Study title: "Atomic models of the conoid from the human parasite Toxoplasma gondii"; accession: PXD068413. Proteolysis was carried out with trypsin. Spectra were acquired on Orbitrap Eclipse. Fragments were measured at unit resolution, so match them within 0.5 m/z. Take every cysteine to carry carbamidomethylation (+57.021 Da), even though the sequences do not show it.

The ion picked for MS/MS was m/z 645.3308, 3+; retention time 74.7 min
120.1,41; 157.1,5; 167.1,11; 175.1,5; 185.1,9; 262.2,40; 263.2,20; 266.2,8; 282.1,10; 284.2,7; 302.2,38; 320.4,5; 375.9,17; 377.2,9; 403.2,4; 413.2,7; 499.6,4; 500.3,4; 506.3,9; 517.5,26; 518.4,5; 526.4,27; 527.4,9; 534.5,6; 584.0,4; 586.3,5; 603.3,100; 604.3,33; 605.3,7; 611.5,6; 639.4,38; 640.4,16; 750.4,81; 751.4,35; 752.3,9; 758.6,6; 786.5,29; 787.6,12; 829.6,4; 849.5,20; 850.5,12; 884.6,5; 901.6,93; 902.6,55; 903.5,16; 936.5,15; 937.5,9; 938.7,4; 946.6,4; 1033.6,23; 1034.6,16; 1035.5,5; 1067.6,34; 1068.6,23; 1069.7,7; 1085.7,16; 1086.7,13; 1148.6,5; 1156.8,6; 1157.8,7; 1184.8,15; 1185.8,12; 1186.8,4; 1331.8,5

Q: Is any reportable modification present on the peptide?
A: No, none.

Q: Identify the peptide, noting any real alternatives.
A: RQQLLFDPSVFPEDSR
Probability: 0.99
Runners-up: none in contention

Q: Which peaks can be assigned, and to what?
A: 175.1: y1+ +R | 262.2: y2+ +S | 377.2: y3+ +D | 506.3: y4+ +E | 603.3: y5+ +P | 302.2: y5++ | 750.4: y6+ +F | 375.9: y6++ | 849.5: y7+ +V | 936.5: y8+ +S | 1033.6: y9+ +P | 517.5: y9++ | 1148.6: y10+ +D | 413.2: b3+ +RQQ | 526.4: b4+ +L | 639.4: b5+ +L | 320.4: b5++ | 786.5: b6+ +F | 901.6: b7+ +D | 1085.7: b9+ +PS | 1184.8: b10+ +V | 1331.8: b11+ +F | 157.1: y1-H2O+ | 586.3: y5-NH3+ | 884.6: b7-NH3+ | 1067.6: b9-H2O+ | 534.5: b9-H2O++ | 584.0: b10-H2O++ | 611.5: a5+ | 758.6: a6+ | 120.1: immonium F | 527.4: b4+ iso1 | 604.3: y5+ iso1 | 640.4: b5+ iso1 | 751.4: y6+ iso1 | 787.6: b6+ iso1 | 850.5: y7+ iso1 | 902.6: b7+ iso1 | 937.5: y8+ iso1 | 1034.6: y9+ iso1 | 1068.6: b9-H2O+ iso1 | 1086.7: b9+ iso1 | 1185.8: b10+ iso1

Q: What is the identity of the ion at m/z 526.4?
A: Peak at m/z 526.4, assigned b4+: the first 4 residues (RQQL), charge 1+.

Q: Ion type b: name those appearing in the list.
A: b3, b4, b5, b6, b7, b9, b10 and b11.

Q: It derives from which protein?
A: Uncharacterized protein (TGME49_258090, S8GBZ2), residues 56 to 71.

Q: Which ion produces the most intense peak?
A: Peak at m/z 603.3, assigned y5+: the last 5 residues (PEDSR), charge 1+.